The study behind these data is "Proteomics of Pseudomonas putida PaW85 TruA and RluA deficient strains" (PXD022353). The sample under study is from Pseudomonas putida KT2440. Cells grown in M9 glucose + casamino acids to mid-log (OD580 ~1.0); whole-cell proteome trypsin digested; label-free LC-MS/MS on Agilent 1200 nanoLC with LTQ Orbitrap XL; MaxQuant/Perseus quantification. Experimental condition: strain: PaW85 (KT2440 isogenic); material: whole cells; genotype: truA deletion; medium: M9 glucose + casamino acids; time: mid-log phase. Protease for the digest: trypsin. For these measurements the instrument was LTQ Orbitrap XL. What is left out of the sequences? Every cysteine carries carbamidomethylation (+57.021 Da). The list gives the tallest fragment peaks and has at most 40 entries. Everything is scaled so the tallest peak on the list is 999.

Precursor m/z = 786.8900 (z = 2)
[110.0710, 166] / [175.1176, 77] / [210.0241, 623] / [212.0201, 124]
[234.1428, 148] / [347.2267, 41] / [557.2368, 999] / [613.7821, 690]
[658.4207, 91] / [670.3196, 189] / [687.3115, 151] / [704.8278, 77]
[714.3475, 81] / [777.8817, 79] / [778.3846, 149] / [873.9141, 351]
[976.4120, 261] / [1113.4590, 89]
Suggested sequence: NTRAEDMSAHLISK
Probability: 90%
Runners-up: n/a
Calculated mass: 1571.7726 Da | Error: -4.5 ppm | Share of listed intensity explained: 69% | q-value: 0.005 | Protein match: 3-ketoacyl-CoA thiolase (fadA, Q88L01) | Position in protein: 28-41 | Organism: Pseudomonas putida | Order not fixed by the main ion series: N1-D6, M7-A9, S13-K14
Fragment annotation: y2+ 234.1428 | y3+ 347.2267 | b6+ 687.3115 | b9+ 976.4120 | b10+ 1113.4590 | b10++ 557.2368 | b11++ 613.7821 | b12++ 670.3196 | b13-H2O++ 704.8278 | precursor-H2O++ 777.8817 | precursor-NH3++ 778.3846 | immonium H 110.0710